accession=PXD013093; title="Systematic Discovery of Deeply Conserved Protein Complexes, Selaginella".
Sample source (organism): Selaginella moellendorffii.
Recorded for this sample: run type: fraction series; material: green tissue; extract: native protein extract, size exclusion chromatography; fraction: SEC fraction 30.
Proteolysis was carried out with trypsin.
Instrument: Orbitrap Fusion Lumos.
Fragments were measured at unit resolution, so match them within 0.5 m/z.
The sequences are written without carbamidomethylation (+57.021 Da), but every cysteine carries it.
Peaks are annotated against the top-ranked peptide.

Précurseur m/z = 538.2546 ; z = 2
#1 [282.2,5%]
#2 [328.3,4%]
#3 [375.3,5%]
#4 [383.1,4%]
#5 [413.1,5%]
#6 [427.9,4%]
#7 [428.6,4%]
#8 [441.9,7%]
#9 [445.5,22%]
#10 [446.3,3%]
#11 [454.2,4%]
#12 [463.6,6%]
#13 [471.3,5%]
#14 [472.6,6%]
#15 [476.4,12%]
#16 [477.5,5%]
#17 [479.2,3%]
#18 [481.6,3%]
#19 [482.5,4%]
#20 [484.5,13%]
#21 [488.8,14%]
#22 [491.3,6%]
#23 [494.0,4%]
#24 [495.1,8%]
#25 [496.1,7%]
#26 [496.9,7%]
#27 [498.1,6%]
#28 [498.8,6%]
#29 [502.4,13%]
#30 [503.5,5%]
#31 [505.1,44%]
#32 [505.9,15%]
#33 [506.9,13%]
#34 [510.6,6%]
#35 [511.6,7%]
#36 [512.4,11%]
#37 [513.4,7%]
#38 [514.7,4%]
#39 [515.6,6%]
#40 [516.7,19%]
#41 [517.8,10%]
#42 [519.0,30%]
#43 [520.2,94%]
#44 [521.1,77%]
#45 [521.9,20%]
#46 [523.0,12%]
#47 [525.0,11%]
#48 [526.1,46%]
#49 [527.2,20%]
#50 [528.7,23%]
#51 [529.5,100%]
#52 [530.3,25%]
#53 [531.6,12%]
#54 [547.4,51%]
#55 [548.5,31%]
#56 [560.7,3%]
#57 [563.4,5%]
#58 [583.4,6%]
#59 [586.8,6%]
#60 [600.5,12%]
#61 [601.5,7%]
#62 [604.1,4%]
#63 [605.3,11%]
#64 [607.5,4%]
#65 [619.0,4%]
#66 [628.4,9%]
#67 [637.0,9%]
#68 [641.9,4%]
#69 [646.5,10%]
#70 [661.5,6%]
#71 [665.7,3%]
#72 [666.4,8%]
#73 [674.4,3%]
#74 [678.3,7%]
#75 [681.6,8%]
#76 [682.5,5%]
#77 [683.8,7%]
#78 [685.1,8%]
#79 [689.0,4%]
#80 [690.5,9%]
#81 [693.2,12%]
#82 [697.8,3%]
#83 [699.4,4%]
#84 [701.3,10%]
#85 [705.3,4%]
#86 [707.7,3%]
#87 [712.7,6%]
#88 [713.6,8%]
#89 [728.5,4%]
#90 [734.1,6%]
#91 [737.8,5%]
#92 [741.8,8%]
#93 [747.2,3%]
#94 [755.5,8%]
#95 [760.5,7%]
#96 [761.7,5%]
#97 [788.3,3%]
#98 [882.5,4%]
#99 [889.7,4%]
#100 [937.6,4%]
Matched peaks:
ion	m/z
precursor-H2O(2+)	529.5
y5	547.4
y8(2+)	445.5
y4	476.4
b6	600.5
b5-NH3	512.4
y6	646.5
b8-NH3	755.5
y7	760.5
b6-NH3	583.4
y3	375.3
y4+i	477.5
y7+i	761.7
y8	889.7
Top candidate: ADENVATAER
Chance of being right: 99%
PTMs: none | Formula: C42H70N14O19 | Monoisotopic mass: 1074.4942 Da | Intensity explained: 22% | Backbone bonds with an ion: 6 of 9 | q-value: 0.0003 | Observed mass: 1074.495 Da | Residues the ladder does not order: A1-D2, A8-R10